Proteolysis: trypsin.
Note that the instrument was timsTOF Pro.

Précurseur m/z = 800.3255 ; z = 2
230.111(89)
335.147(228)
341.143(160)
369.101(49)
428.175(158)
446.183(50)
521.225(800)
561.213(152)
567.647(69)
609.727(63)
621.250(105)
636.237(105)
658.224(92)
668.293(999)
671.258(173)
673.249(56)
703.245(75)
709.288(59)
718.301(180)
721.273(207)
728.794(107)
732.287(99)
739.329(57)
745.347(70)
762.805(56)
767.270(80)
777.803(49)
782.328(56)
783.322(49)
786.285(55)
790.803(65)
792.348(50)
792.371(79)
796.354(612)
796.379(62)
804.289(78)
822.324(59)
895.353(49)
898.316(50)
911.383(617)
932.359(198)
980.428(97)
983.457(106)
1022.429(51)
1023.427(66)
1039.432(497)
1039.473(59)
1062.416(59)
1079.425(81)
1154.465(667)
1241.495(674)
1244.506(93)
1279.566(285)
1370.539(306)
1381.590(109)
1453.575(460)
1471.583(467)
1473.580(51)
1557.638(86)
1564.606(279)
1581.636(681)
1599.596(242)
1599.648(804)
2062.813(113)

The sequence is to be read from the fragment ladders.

The precursor ion (m/z 800.3255, charge 2+) has a neutral mass of 1598.636 Da.

y series, C-terminal residue first, counted from water plus a proton (19.018):
y2 335.147: +316.129 = a gap consistent with C(+57.02) + R
y3 521.225: +186.078 = W
y4 668.293: +147.068 = F
y5 796.354: +128.061 = Q
y6 911.383: +115.029 = D
y7 1039.432: +128.049 = Q
y8 1154.465: +115.033 = D
y9 1241.495: +87.030 = S
y10 1370.539: +129.044 = E
y11 1471.583: +101.044 = T
From the last y ion to the intact peptide (MH+): 128.06 = a gap consistent with Q, or A + G

b series from the N-terminal end, starting value H+ (1.007):
b(n) 230.111: +229.104 = a gap consistent with Q + T
b(n) 446.183: +216.072 = a gap consistent with D + T, or E + S
b(n) 561.213: +115.030 = D
b(n) 804.289: +243.076 = a gap consistent with D + Q, or E + N
b(n) 932.359: +128.070 = Q
b(n) 1079.425: +147.066 = F
Last b ion to MH+ minus water: 502.21 = a gap, not read here

Combined: {128.06}TESDQDQFW{316.129}. These steps give only the mass of each gap.

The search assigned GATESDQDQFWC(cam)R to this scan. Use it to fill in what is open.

The gap of 128.06 is GA, calculated 128.059.
The gap of 316.129 is C(cam)R, calculated 316.132.
Whole peptide: calculated 1598.642 Da, measured 1598.636.

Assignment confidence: 99%
Fragment annotation: 668.293 = y4, 1599.648 = precursor, 521.225 = y3, 1241.495 = y9, 1154.465 = y8, 911.383 = y6, 796.354 = y5, 1039.432 = y7, 1471.583 = y11, 1453.575 = y11-H2O, 1370.539 = y10, 335.147 = y2, 932.359 = b9, 671.258 = b7-H2O, 341.143 = b4-H2O, 428.175 = b5-H2O, 561.213 = b6, 621.250 = y9 2+, 230.111 = b3, 1079.425 = b10, 804.289 = b8, 1023.427 = y7-NH3 M+1, 762.805 = y12-H2O 2+, 786.285 = b8-H2O, 1022.429 = y7-NH3, 446.183 = b5